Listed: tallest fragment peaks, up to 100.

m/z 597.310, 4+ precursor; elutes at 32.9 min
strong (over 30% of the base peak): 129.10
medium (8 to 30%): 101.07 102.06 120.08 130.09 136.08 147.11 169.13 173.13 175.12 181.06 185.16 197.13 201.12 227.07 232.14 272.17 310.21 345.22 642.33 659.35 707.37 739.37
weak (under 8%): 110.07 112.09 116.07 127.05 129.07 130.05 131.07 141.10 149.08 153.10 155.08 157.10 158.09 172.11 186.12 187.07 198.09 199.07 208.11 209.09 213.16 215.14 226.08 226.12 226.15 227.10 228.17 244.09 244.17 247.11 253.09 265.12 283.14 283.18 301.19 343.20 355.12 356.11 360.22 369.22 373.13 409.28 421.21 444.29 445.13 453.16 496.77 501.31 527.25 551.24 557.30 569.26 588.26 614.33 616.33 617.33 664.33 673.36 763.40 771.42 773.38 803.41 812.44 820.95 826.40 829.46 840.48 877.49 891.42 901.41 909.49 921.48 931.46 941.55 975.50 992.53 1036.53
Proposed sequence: QDEPVIVKPM[Oxidation]PGRPNTQNPPR
Probability: 99%
PTMs: oxidation on M10
Matched intensity: 24%
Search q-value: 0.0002
From protein: Transport and Golgi organization protein 1 homolog (Mia3, Q8BI84)
Protein positions: 1664-1684
Order not fixed by the main ion series: Q1-D2, P4-V5, I6-V7, P9-M10, P11-P14, N15-N18
Ion assignments:
  175.12 y1+
  272.17 y2+
  369.22 y3+
  826.40 y7+
  617.33 y11++
  739.37 y13++
  803.41 y14++
  244.09 b2+
  373.13 b3+
  569.26 b5+
  909.49 b8+
  158.09 y1-NH3+
  707.37 y13-CH4SO++
  771.42 y14-CH4SO++
  226.08 b2-H2O+
  227.07 b2-NH3+
  355.12 b3-H2O+
  356.11 b3-NH3+
  453.16 b4-NH3+
  551.24 b5-H2O+
  664.33 b6-H2O+
  763.40 b7-H2O+
  101.07 a1+
  102.06 imm E
  112.09 imm R-NH3

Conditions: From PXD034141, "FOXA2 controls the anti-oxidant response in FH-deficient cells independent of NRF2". Biological source: Mus musculus. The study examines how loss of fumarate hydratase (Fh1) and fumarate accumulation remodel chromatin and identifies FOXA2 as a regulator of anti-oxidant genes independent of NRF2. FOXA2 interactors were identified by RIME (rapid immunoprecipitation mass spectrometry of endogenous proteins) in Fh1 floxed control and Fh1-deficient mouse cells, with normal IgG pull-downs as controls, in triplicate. Conditions of this sample: strain: Fh1-/- clone 1 cell line; material: cells; genotype: Fh1 knockout; time: 48 hours culture; extract: RIME immunoprecipitation, on-bead tryptic digest. Digestion protease: trypsin. Mass spectrometer: Q Exactive HF. Fragmentation method: HCD.